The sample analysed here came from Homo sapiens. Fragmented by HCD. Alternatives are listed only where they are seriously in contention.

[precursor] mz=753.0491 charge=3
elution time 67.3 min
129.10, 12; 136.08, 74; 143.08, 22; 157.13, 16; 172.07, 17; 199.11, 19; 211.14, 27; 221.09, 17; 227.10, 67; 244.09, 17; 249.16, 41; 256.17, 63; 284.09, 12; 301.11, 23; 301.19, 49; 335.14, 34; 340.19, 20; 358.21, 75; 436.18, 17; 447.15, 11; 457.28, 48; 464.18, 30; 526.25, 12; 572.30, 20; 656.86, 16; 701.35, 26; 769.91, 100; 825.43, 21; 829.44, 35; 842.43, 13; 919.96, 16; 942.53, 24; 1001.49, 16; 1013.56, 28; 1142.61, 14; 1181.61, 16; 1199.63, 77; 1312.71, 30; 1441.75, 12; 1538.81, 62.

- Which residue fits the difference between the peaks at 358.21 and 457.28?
  Gap of 99.07 observed, consistent with residue mass 99.07 for valine (V).

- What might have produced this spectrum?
  AAIYGNEPEIGEALKEDVGPGK
ID confidence: confident
Alternatives: none

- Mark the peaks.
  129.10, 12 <y1-H2O>; 136.08, 74 <immonium Y>; 143.08, 22 <b2>; 157.13, 16 <n/a>; 172.07, 17 <internal-GN>; 199.11, 19 <internal-EP-CO>; 211.14, 27 <n/a>; 221.09, 17 <internal-YG>; 227.10, 67 <internal-EP>; 244.09, 17 <internal-NE>; 249.16, 41 <n/a>; 256.17, 63 <b3>; 284.09, 12 <n/a>; 301.11, 23 <internal-GNE>; 301.19, 49 <y3>; 335.14, 34 <internal-YGN>; 340.19, 20 <internal-PEI>; 358.21, 75 <y4>; 436.18, 17 <n/a>; 447.15, 11 <n/a>; 457.28, 48 <y5>; 464.18, 30 <internal-YGNE>; 526.25, 12 <internal-PEIGE>; 572.30, 20 <y6>; 656.86, 16 <y13(2+)>; 701.35, 26 <y7>; 769.91, 100 <y15(2+)>; 825.43, 21 <y16-H2O(2+)>; 829.44, 35 <y8>; 842.43, 13 <n/a>; 919.96, 16 <y18(2+)>; 942.53, 24 <y9>; 1001.49, 16 <y19(2+)>; 1013.56, 28 <y10>; 1142.61, 14 <y11>; 1181.61, 16 <y12-H2O>; 1199.63, 77 <y12>; 1312.71, 30 <y13>; 1441.75, 12 <y14>; 1538.81, 62 <y15>.